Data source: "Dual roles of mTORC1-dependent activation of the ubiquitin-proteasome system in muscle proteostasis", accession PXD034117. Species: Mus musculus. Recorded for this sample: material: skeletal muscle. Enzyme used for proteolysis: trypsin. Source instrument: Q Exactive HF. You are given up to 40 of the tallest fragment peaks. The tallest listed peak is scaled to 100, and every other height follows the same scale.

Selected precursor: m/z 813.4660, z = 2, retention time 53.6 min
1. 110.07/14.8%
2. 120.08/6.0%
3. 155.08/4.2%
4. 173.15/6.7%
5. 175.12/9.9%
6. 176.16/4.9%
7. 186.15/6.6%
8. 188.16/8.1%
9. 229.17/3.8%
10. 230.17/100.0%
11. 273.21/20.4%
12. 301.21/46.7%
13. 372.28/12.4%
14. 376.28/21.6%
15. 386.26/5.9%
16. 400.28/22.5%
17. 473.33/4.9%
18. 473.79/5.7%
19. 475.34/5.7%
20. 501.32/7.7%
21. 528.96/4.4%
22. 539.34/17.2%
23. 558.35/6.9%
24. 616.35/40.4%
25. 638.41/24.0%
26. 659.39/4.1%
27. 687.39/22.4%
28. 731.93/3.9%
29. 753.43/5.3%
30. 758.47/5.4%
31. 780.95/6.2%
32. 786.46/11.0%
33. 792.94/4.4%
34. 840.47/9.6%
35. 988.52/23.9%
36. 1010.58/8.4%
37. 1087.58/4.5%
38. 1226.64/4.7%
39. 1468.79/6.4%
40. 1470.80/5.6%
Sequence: (+229.16)-AVTDAVSDVK(+229.16)Y (0.99)
Mods: a TMT 6/10/11-plex tag on the N-terminus and a TMT 6/10/11-plex tag on K10; Theoretical neutral mass: 1624.9078 Da; Precursor error: +5.9 ppm; Backbone bonds with an ion: 9 of 10; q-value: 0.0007; Protein match: Nebulin (Neb, A0A571BF58); Taxon: Mus musculus; Cleavage: one end was not made by the enzyme; Order not shown by the fragments: K10-Y11
Peaks accounted for:
intact tag: 230.17
a1: 273.21
b1: 301.21
a2: 372.28
b2: 400.28
a3: 473.33
b3: 501.32
y2: 539.34
b4: 616.35
y3: 638.41
a5: 659.39
b5: 687.39
y4: 753.43
a6: 758.47
b6: 786.46
y5: 840.47
b8: 988.52
y7: 1010.58
b9: 1087.58
y9: 1226.64